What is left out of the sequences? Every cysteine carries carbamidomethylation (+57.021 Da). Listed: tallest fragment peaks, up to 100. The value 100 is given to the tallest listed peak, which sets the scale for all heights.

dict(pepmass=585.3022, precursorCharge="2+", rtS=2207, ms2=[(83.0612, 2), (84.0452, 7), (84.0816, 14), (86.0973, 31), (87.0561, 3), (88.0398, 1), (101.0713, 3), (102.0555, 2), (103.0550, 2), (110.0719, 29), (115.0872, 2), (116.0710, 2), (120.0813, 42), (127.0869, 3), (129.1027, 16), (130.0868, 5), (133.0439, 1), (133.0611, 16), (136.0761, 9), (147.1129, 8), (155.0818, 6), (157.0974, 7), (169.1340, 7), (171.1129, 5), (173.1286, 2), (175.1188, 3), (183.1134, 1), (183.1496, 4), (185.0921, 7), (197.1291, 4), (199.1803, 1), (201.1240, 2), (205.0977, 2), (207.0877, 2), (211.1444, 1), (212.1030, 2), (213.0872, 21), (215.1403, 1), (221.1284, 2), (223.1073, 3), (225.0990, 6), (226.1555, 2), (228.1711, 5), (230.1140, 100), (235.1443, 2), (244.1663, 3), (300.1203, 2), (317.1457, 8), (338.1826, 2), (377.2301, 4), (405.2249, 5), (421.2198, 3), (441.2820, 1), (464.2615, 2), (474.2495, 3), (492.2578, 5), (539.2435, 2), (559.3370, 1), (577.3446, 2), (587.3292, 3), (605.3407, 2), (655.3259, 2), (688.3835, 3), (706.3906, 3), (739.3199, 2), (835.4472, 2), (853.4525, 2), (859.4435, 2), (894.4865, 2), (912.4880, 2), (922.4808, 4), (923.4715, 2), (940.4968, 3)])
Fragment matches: {"133.06": "y1 +N", "230.11": "y2 +P", "317.15": "y3 +S", "155.08": "b2 +GP", "405.22": "b4 +IH", "492.26": "b5 +S", "605.34": "b6 +L", "706.39": "b7 +T", "853.45": "b8 +F", "940.50": "b9 +S", "212.10": "y2-H2O", "213.09": "y2-NH3", "300.12": "y3-NH3", "474.25": "b5-H2O", "587.33": "b6-H2O", "688.38": "b7-H2O", "835.45": "b8-H2O", "922.48": "b9-H2O", "127.09": "a2", "377.23": "a4", "464.26": "a5", "577.34": "a6", "157.10": "int. SP-CO", "173.13": "int. SL-CO", "183.11": "int. SL-H2O", "183.15": "int. PI-CO", "185.09": "int. SP", "197.13": "int. LT-H2O", "201.12": "int. SL", "207.09": "int. HS-H2O", "211.14": "int. PI", "215.14": "int. LT", "225.10": "int. HS", "338.18": "int. IHS", "86.10": "immonium L/I", "87.06": "immonium N", "110.07": "immonium H", "120.08": "immonium F"}
Top hit: GPIHSLTFSPN
Estimated confidence: 0.99
Modifications: none; Calculated monoisotopic mass: 1168.5877 Da; Bonds covered: 8 of 10; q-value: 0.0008

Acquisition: The sample comes from Homo sapiens. Conditions of this sample: strain: Flp-In T-REx HEK293; material: cell lysate; genotype: stable expression of EGFP-CALCOCO1; treatment: bait: EGFP-CALCOCO1; extract: GFP immunoprecipitate. The protease used was trypsin. Precursors were fragmented using HCD; instrument: Q Exactive.